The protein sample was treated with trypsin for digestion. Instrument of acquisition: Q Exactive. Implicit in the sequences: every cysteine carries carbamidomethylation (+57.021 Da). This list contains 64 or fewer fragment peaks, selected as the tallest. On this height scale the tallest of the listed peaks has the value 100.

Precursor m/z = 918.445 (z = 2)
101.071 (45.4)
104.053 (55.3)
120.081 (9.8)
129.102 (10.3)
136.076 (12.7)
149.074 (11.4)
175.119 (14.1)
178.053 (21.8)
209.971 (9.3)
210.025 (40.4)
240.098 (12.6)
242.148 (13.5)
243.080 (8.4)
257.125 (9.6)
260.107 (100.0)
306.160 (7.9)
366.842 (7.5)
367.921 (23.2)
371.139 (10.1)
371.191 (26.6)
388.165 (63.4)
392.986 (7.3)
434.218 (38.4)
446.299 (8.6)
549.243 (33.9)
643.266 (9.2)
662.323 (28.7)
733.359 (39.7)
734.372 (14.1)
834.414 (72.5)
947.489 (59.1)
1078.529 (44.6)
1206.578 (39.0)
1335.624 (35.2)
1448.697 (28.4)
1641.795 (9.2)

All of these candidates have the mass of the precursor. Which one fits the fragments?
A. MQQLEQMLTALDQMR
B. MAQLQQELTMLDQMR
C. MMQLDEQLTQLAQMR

Candidate A. b and y ions matched to peaks: 14 for A, 5 for B and 3 for C.

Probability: 0.99
Marked peaks:
175.12: y1 +R
306.16: y2 +M
434.22: y3 +Q
549.24: y4 +D
662.32: y5 +L
733.36: y6 +A
834.41: y7 +T
947.49: y8 +L
1078.53: y9 +M
1206.58: y10 +Q
1335.62: y11 +E
1448.70: y12 +L
260.11: b2 +MQ
388.17: b3 +Q
243.08: b2-NH3
371.14: b3-NH3
242.15: internal-QL
257.13: internal-QQ
371.19: internal-QLE
101.07: immonium Q
104.05: immonium M